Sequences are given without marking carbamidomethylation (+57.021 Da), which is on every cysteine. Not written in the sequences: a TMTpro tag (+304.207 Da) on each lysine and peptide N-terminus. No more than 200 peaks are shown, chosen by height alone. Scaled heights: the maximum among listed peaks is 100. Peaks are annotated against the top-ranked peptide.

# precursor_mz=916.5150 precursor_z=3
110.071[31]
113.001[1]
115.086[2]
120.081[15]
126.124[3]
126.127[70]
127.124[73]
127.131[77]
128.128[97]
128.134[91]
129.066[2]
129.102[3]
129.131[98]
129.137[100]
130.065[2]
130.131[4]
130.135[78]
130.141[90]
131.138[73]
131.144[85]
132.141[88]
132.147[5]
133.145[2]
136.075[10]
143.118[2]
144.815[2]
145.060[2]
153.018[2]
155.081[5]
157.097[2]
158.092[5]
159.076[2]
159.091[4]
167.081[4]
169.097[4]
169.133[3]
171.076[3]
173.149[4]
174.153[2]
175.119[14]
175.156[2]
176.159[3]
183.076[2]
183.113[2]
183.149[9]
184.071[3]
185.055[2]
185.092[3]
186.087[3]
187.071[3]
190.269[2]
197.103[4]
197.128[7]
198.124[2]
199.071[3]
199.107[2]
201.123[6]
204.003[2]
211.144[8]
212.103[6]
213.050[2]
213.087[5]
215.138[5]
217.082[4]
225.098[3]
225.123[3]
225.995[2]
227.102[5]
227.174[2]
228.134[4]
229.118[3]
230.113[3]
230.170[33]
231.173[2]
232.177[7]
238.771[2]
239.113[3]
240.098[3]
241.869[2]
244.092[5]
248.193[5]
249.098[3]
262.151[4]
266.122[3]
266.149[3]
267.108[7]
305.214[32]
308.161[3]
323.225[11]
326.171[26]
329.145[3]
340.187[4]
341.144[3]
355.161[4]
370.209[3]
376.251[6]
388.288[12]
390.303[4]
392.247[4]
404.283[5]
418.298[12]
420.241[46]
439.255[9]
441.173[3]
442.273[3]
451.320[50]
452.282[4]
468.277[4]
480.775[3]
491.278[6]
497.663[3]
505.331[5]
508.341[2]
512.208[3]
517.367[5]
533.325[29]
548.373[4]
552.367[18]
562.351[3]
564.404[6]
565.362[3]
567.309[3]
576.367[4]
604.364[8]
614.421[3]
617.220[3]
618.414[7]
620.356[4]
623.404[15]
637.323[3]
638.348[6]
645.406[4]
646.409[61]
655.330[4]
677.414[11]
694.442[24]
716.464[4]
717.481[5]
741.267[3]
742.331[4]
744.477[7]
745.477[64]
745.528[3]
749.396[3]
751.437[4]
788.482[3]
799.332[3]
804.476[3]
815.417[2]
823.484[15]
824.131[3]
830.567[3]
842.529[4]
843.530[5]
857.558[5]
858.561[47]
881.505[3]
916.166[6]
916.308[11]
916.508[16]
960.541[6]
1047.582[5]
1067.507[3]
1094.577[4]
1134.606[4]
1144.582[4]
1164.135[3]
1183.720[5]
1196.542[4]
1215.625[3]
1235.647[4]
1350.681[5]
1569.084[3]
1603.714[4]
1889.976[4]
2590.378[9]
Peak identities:
y1 +K: 451.320
y2 +T: 552.367
y3 +A: 623.404
y4 +A: 694.442
y5 +E: 823.484
y6 +H: 960.541
y6 2+: 480.775
y7 +S: 1047.582
y8 +S: 1134.606
y9 +T: 1235.647
y10 +D: 1350.681
y15: 1889.976
b1 +D: 420.241
b2 +I: 533.325
b3 +L: 646.409
b4 +V: 745.477
b5 +L: 858.561
b8 +PLD: 1183.720
y4-NH3: 677.414
a1: 392.247
a2: 505.331
a3: 618.414
a4: 717.481
a5: 830.567
parent 3+: 916.508
int. LP-CO: 183.149
int. SH-CO: 197.103
int. LT-H2O: 197.128
int. TD-H2O: 199.071
int. LD-CO: 201.123
int. LP: 211.144
int. LT: 215.138
int. TD: 217.082
int. SH: 225.098
int. IL: 227.174
int. LD: 229.118
int. HE-CO: 239.113
int. HE-H2O: 249.098
int. HE: 267.108
int. PLD: 326.171
int. LPLD: 439.255
int. SSHE: 441.173
int. PLDLTD: 655.330
immonium H: 110.071
intact tag: 305.214
tag reporter: 126.124
tag reporter: 126.127
tag reporter: 127.124
tag reporter: 127.131
tag reporter: 128.128
tag reporter: 128.134
tag reporter: 129.131
tag reporter: 129.137
tag reporter: 130.131
tag reporter: 130.135
tag reporter: 130.141
tag reporter: 131.138
tag reporter: 131.144
tag reporter: 132.141
tag reporter: 132.147
tag reporter: 133.145
Putative IDs:
#1 DILVLPLDLTDTSSHEAATK [99%]
Mods: only the fixed ones
Molecular formula: C109[13C]14H205N25[15N]4O40
Theoretical neutral mass: 2746.5250 Da
Mass error: -0.7 ppm
Matched intensity: 77%
Bond coverage: 16 of 19
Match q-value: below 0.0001
From protein: Dehydrogenase/reductase SDR family member 7 (Dhrs7, Q9CXR1)
Protein positions: 104-123
Organism: Mus musculus
Order not fixed by the main ion series: P6-D8, L9-T10

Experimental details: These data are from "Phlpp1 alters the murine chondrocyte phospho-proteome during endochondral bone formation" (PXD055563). Sampled organism(s): Mus musculus. Experimental condition: material: chondrocytes; extract: total protein (unenriched); fraction: 06. Digestion: trypsin. These spectra were measured on Orbitrap Fusion Lumos.